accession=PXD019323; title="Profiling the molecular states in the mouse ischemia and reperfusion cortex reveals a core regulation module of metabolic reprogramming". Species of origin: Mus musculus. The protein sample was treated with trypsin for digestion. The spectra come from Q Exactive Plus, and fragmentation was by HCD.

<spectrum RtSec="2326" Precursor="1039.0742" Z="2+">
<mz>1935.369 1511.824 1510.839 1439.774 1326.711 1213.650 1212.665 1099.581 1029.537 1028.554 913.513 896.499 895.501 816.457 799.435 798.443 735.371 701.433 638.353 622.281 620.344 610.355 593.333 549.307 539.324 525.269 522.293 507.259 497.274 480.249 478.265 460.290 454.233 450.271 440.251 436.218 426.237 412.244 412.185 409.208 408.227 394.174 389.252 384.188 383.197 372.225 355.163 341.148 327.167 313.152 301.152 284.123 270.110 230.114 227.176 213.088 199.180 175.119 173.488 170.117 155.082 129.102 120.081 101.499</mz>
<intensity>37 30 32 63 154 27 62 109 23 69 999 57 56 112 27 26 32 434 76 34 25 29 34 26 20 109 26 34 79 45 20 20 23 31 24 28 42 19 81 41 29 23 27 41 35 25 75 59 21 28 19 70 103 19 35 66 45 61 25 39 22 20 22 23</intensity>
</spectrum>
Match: LLGPDAAINLADPDGALAK(+86.04)R
Estimated confidence: 90%
Molecular formula: C91H153N25O30; Calculated monoisotopic mass: 2076.1215 Da; Matched intensity: 76%; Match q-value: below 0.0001; Protein: Dynactin subunit 2 (Dctn2, Q99KJ8); Order not shown by the fragments: G3-A6, G15-L17
Explained peaks:
- 913.513: y(8)
- 701.433: y(6)
- 1326.711: y(12)
- 816.457: y(7)
- 525.269: int. PDGALA
- 1099.581: y(10)
- 270.110: int. GPD
- 638.353: b(7)
- 355.163: int. PDAA
- 284.123: int. PDA
- 1028.554: y(9)
- 213.088: int. PD
- 1439.774: y(13)
- 1212.665: y(11)
- 175.119: y(1)
- 341.148: int. GPDA
- 896.499: y(8)-18 M+1
- 895.501: y(8)-18
- 199.180: a(2)
- 383.197: int. LGPD
- 227.176: b(2)
- 1510.839: y(14)
- 610.355: a(7)
- 799.435: y(7)-17
- 389.252: y(2)
- 549.307: b(6)-18
- 798.443: y(7)-18
- 372.225: y(2)-17
- 620.344: b(7)-18
- 454.233: int. PDGAL
- 155.082: int. GP
- 478.265: b(5)-18
- 460.290: y(3)